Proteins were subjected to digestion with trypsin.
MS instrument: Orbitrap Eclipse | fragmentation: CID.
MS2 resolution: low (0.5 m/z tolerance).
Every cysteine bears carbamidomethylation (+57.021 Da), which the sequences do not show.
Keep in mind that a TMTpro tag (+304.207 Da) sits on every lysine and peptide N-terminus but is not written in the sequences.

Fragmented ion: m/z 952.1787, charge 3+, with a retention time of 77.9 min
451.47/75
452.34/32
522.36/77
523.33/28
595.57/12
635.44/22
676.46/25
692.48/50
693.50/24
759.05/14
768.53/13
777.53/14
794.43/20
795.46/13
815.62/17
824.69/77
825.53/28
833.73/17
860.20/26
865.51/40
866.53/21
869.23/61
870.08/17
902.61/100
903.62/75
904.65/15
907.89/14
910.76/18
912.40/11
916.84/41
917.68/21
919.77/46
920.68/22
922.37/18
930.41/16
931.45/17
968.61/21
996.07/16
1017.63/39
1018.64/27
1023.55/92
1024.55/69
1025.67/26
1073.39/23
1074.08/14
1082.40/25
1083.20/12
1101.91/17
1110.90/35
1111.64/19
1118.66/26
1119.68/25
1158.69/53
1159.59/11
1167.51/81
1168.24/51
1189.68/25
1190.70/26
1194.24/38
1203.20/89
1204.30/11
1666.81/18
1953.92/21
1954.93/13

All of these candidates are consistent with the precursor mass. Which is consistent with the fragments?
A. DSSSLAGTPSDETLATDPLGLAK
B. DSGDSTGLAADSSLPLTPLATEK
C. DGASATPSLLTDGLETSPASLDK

Option: A; peptide: DSSSLAGTPSDETLATDPLGLAK. How many b and y ions match? 15 for A, 3 for B and 7 for C.

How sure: confident
Assignments: 451.47 y1; 522.36 y2; 523.33 y2 M+1; 595.57 y9 2+; 635.44 y3; 692.48 y4; 693.50 y4 M+1; 794.43 b5; 795.46 b5 M+1; 815.62 y13-H2O 2+; 824.69 y13 2+; 833.73 b14 2+; 865.51 b6; 866.53 b6 M+1; 869.23 b15 2+; 902.61 y6; 916.84 y15 2+; 919.77 b16 2+; 922.37 b7; 1017.63 y7; 1018.64 y7 M+1; 1023.55 b8; 1024.55 b8 M+1; 1082.40 b19 2+; 1110.90 b20 2+; 1118.66 y8; 1167.51 b21 2+; 1189.68 y9